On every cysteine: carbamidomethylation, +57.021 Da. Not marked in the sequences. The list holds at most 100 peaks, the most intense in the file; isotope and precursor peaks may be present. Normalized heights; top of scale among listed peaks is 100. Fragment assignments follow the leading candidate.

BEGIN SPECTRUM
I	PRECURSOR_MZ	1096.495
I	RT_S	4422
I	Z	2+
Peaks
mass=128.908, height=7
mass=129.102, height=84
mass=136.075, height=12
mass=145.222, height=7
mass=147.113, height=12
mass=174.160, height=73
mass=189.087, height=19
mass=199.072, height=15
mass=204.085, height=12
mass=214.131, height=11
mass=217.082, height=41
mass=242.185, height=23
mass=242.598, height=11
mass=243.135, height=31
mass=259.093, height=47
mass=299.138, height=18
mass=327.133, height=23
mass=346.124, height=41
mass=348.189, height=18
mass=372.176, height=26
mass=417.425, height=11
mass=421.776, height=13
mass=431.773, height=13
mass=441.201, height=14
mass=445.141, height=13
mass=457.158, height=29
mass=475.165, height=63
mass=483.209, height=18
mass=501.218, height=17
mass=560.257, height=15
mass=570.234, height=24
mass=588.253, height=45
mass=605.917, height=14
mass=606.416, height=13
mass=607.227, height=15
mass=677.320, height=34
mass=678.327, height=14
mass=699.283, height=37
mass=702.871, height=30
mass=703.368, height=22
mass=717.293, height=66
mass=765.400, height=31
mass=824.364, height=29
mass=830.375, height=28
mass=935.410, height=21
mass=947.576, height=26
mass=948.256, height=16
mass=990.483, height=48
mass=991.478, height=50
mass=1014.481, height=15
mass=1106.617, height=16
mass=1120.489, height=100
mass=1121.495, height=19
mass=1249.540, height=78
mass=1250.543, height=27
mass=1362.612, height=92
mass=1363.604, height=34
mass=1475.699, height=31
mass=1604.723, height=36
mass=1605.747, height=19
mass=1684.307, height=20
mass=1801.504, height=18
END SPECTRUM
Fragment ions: 129.102 [y1-H2O], 147.113 [y1], 189.087 [a2], 199.072 [b2-H2O], 217.082 [b2], 243.135 [internal EI], 259.093 [internal EE], 346.124 [b3], 348.189 [y3], 372.176 [internal EEI], 457.158 [b4-H2O], 475.165 [b4], 501.218 [internal EEEI], 560.257 [a5], 570.234 [b5-H2O], 588.253 [b5], 677.320 [y6], 678.327 [y6 13C], 699.283 [b6-H2O], 717.293 [b6], 830.375 [b7], 935.410 [y8], 1120.489 [y10], 1121.495 [y10 13C], 1249.540 [y11], 1250.543 [y11 13C], 1362.612 [y12], 1363.604 [y12 13C], 1475.699 [y13], 1604.723 [y14]
Interpretation: SEEEIEIIEGQEESNQSNK
Match confidence: 99%
Modified residues: none | Formula: C88H142N24O41 | Monoisotopic mass: 2190.9764 Da | Backbone bonds with an ion: 12 of 18 | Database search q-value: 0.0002 | Protein match: Calmegin (CLGN, O14967) | Protein's organism: Homo sapiens

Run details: In terms of species, the sample is from Homo sapiens. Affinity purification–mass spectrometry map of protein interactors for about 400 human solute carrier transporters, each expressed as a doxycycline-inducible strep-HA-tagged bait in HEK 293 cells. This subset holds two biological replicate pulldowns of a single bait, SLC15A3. Doxycycline-induced (1 µg/mL, 24 h) tagged SLC in HEK 293 cells; NP-40 lysis, StrepTactin pulldown, SDS elution, SP3 trypsin/Lys-C digestion, C18 stage-tip; label-free nano-LC-MS/MS on Q Exactive with 50 cm C18 column. Sample details: strain: HEK 293 Jump In T-REx; material: cells; genotype: overexpression of strep-HA-tagged SLC15A3; treatment: doxycycline induction; dose: 1 µg/mL doxycycline; time: 24 h induction; medium: high-glucose DMEM with 10% FBS; extract: StrepTactin affinity purification. Proteins were digested with trypsin. How were the spectra acquired? On Q Exactive, using HCD.